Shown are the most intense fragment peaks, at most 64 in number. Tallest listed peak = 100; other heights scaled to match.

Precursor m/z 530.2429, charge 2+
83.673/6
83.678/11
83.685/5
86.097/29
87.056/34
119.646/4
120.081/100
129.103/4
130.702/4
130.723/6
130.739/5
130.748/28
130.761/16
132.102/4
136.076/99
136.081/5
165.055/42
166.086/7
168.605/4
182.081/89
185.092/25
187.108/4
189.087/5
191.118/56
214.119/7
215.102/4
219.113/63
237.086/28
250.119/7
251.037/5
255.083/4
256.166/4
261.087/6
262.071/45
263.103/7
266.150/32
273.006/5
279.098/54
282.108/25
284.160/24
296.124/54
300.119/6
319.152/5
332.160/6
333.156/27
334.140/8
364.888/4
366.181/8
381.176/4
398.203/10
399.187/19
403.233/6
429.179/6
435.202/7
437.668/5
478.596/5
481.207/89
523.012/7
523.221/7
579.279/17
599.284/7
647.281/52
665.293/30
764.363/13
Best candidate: FAFDPSVNY (0.99)
Elemental formula: C51H66N10O15 | Mass error: +0.3 ppm | Share of listed intensity explained: 70% | Protein's organism: Homo sapiens
Peak identities: 87.056 immonium N, 120.081 immonium F, 136.076 immonium Y, 182.081 y1, 185.092 internal-PS, 187.108 internal-SV, 191.118 a2, 214.119 internal-VN, 219.113 b2, 263.103 internal-FD, 266.150 internal-PSV-H2O, 279.098 y2-NH3, 282.108 internal-DPS-H2O, 284.160 internal-PSV, 296.124 y2, 300.119 internal-DPS, 334.140 internal-AFD, 366.181 b3, 398.203 internal-PSVN, 399.187 internal-DPSV, 481.207 b4, 579.279 y5, 647.281 b6-H2O, 665.293 b6, 764.363 b7

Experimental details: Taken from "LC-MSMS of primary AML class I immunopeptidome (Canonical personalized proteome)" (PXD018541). The sample was obtained from Homo sapiens. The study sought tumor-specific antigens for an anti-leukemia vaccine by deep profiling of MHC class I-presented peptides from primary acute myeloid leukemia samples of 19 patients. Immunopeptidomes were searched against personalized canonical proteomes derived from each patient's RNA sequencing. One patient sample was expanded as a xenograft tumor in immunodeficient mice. Sample details: material: leukemic blasts; clinical group: acute myeloid leukemia; extract: MHC class I peptides. Protease treatment was omitted before the peptides were measured. Instrument = Q Exactive HF.